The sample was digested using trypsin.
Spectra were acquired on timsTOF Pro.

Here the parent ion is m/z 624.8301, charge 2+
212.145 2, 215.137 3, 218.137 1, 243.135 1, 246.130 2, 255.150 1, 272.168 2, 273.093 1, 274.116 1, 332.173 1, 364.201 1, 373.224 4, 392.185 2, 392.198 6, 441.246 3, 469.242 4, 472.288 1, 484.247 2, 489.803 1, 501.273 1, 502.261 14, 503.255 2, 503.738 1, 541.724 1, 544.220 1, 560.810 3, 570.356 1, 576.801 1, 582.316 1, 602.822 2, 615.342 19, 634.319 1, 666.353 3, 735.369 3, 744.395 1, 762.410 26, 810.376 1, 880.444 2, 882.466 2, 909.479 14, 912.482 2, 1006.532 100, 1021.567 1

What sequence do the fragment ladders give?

The precursor m/z of 624.8301 at charge 2+ translates to a neutral mass of 1247.646 Da.

Starting from water plus a proton (19.018), the y series reads from the C-terminus:
y2 272.168: +253.150 = a gap consistent with P + R
y3 373.224: +101.056 = T
y4 502.261: +129.037 = E
y5 615.342: +113.081 = L/I
y6 762.410: +147.068 = F
y7 909.479: +147.069 = F
y8 1006.532: +97.053 = P
Intact peptide (MH+) less the final y ion: 242.12 = a gap consistent with E + L/I, or K + N, or N + Q

b ladder (N-terminus first), start = proton (1.007):
b2 243.135: +242.128 = a gap consistent with E + L/I, or K + N
b? 634.319: +391.184 = an unassigned stretch

Partial sequence: <242.128>PFFLET<253.150>. L stands for leucine or isoleucine, which have the same mass.

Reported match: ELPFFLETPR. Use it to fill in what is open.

242.128: EL, 242.127 by calculation
253.150: PR, 253.154 by calculation
The peptide's calculated mass is 1247.655 Da.

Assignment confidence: secure
Labelled peaks:
272.168: y2
373.224: y3
502.261: y4
615.342: y5
762.410: y6
909.479: y7
1006.532: y8
243.135: b2
634.319: b5
484.247: y4-H2O
744.395: y6-H2O
469.242: b4-H2O
215.137: a2
392.198: internal-PFF
735.369: internal-PFFLET